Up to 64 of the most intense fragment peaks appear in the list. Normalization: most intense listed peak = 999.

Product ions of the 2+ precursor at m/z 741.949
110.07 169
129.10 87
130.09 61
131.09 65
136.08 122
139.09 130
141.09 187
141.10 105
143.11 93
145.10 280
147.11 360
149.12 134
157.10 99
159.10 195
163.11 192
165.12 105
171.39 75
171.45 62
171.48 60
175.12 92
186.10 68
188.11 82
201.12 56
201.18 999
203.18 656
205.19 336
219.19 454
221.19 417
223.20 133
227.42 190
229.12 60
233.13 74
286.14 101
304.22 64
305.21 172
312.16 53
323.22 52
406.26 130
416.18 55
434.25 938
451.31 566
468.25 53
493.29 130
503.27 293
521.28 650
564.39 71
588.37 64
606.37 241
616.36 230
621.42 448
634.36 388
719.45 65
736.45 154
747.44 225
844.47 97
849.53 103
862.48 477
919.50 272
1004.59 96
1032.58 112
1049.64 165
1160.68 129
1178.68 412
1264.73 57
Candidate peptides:
* (itraq8)-ESILDGLK(itraq8)	weak
* (itraq8)-ESLIDGIK(itraq8)	weak
Neutral mass: 1481.883 Da
Peak annotations (best match): 286.14 (internal-LDG), 305.21 (intact tag), 406.26 (a1), 434.25 (b1), 451.31 (y1), 493.29 (a2), 503.27 (b2-H2O), 521.28 (b2), 564.39 (y2), 606.37 (a3), 616.36 (b3-H2O), 621.42 (y3), 634.36 (b3), 719.45 (a4), 736.45 (y4), 747.44 (b4), 844.47 (b5-H2O), 849.53 (y5), 862.48 (b5), 919.50 (b6), 1004.59 (a7), 1032.58 (b7), 1049.64 (y7)

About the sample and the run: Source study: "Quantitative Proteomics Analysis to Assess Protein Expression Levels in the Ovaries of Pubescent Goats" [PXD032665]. Species sampled: Capra hircus. Conditions of this sample: strain: Anhui white goat; material: ovary; itraq mix: prepubertal and pubertal ovaries. The protein sample was treated with trypsin for digestion. Measurements were performed with Q Exactive HF as the instrument.